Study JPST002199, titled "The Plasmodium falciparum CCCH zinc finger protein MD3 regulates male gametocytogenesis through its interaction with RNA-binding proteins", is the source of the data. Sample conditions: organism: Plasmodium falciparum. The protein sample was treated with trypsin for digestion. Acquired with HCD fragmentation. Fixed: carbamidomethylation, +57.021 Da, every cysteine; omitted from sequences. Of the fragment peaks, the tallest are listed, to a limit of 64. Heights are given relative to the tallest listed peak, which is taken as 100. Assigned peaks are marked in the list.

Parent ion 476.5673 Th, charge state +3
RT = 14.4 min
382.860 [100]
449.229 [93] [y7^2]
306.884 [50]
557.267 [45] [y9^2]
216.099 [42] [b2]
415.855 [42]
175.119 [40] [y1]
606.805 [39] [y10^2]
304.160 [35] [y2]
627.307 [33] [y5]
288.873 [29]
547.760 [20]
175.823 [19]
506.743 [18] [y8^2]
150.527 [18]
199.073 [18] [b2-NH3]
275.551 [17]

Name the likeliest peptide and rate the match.
1) TNVTDNRPPEER, very strong

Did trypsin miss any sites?
None.

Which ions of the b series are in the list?
b2.

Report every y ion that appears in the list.
y1, y2, y5, y7, y8, y9 and y10.